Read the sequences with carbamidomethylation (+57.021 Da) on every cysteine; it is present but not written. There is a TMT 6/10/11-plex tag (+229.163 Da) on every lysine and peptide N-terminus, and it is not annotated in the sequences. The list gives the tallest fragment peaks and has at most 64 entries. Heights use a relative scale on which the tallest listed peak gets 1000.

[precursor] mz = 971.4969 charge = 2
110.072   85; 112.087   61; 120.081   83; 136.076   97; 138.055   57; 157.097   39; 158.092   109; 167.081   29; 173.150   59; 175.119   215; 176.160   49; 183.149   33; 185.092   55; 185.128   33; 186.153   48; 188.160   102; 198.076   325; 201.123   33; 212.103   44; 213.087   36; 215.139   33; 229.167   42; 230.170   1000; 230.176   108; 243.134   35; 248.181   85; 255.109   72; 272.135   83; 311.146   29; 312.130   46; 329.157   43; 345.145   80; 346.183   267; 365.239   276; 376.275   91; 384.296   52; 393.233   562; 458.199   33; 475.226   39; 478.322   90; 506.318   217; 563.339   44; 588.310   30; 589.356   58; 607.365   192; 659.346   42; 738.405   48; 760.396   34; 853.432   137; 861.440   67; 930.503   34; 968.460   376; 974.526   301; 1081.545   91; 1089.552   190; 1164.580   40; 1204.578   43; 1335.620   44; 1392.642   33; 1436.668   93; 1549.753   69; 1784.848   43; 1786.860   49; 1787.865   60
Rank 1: YLTMDDLTTALEGNR (prob. 99%)
Mods: only the fixed ones | Bond coverage: 13 of 14 | Species: Homo sapiens | Precursor neutral mass: 1940.979 Da | Residues the ladder does not order: G13-N14
Identified fragments:
ion	m/z
immonium R-NH3	112.09
immonium Y	136.08
y1-NH3	158.09
y1	175.12
int. AL	185.13
int. LT	215.14
intact tag	230.17
int. LE	243.13
y2-NH3	272.14
y3-NH3	329.16
y3	346.18
a1	365.24
b1	393.23
y4-NH3	458.20
y4	475.23
a2	478.32
b2	506.32
y5	588.31
b3-H2O	589.36
b3	607.37
y6	659.35
b4	738.41
y7	760.40
b5	853.43
y8	861.44
b6	968.46
y9	974.53
b7	1081.55
y10	1089.55
b8-H2O	1164.58
y11	1204.58
y12	1335.62
y13	1436.67
y14	1549.75

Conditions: The sample derives from Homo sapiens. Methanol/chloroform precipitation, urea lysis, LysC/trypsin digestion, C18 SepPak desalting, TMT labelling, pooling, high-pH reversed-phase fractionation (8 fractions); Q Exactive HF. Sample details: run type: fraction series; material: cells; fraction: 4. Proteolysis was carried out with trypsin. Instrument: Q Exactive HF, HCD.